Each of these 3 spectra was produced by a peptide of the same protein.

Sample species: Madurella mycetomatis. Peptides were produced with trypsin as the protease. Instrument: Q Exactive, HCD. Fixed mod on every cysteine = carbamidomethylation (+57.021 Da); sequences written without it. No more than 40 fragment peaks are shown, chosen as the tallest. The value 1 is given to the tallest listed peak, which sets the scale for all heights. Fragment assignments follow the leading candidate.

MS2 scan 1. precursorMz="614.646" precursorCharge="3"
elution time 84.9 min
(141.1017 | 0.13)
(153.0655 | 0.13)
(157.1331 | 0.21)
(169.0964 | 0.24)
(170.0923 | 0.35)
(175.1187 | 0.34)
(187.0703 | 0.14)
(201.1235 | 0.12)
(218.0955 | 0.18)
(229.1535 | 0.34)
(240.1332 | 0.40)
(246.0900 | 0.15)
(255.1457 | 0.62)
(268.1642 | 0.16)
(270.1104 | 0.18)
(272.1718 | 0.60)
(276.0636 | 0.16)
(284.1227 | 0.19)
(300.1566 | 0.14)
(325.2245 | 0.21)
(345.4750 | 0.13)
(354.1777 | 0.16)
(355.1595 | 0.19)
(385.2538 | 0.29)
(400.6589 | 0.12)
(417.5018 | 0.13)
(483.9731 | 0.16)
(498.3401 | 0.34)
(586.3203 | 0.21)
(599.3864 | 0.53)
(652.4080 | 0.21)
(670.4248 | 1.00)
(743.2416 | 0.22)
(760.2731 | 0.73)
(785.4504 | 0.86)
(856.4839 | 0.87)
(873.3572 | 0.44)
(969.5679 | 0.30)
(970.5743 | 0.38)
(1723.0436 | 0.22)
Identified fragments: y1 +R = 175.1187, y2 +P = 272.1718, y3 +L = 385.2538, y4 +L = 498.3401, y5 +T = 599.3864, y6 +A = 670.4248, y7 +D = 785.4504, y8 +A = 856.4839, y9 +L = 969.5679, b2 +NM = 246.0900, b7 = 760.2731, b8 +I = 873.3572, y2-NH3 = 255.1457, y6-H2O = 652.4080, b7-NH3 = 743.2416, a2 = 218.0955, internal PA-CO = 141.1017, internal PA = 169.0964, internal AD = 187.0703, internal PAA = 240.1332, internal CD = 276.0636, internal DPA = 284.1227, internal LAD = 300.1566, internal DPAA = 355.1595
Potential peptides:
  NMCDPAAILADATLLPR 99%

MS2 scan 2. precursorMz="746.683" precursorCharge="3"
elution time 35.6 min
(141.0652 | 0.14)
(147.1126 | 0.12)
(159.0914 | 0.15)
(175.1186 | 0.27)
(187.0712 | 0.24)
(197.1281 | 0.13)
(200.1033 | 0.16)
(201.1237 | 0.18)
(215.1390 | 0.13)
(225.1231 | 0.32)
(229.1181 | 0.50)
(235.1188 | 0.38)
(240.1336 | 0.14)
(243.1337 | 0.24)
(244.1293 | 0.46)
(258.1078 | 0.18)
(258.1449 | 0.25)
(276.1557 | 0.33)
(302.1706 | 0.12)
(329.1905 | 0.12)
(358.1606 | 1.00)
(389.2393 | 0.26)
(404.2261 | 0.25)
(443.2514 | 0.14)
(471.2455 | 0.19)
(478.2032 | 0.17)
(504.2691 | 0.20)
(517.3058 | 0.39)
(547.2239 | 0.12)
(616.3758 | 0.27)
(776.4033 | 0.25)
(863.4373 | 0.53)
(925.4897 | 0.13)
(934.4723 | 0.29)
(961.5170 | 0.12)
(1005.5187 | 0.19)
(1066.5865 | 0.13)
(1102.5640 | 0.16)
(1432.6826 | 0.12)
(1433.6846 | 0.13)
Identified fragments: y1 +R = 175.1186, y3 +TQ = 404.2261, y4 +L = 517.3058, y5 +V = 616.3758, y6 +C = 776.4033, y7 +S = 863.4373, y8 +A = 934.4723, y9 +A = 1005.5187, y10 +P = 1102.5640, y13 +QDS = 1432.6826, b2 +AD = 187.0712, b3 +A = 258.1078, internal PAA = 240.1336, internal PHQD = 478.2032, imm(W) = 159.0914, y13 isotope = 1433.6846
Potential peptides:
  ADAQWPHQDSPAASCVLTQR 99%

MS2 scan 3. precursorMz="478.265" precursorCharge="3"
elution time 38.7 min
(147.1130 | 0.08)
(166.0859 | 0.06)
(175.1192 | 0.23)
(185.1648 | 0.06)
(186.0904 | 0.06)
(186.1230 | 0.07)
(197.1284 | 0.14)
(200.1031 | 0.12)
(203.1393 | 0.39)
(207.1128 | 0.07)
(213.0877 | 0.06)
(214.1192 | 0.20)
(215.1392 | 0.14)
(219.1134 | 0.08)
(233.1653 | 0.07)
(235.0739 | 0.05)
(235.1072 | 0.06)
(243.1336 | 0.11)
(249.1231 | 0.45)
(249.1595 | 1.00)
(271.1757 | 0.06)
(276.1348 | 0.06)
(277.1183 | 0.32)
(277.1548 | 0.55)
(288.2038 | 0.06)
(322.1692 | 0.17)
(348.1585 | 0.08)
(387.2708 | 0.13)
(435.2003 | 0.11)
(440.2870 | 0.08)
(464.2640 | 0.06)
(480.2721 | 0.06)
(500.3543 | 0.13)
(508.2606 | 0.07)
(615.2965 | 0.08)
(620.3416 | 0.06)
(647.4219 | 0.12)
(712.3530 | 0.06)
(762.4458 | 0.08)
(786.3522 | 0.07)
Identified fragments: y1 +R = 175.1192, y2 +L = 288.2038, y3 +V = 387.2708, y4 +L = 500.3543, y5 +F = 647.4219, y6 +D = 762.4458, b3 +YDR = 435.2003, b6 +VHD = 786.3522, y2-NH3 = 271.1757
Potential peptides:
  YDRVHDFLVLR 90%

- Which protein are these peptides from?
  G domain-containing protein (MMYC01_201089, A0A175WGE2).

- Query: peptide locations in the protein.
  YDRVHDFLVLR (89-99), NMCDPAAILADATLLPR (296-312), ADAQWPHQDSPAASCVLTQR (368-387).

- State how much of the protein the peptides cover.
  48 out of 486 residues (10%).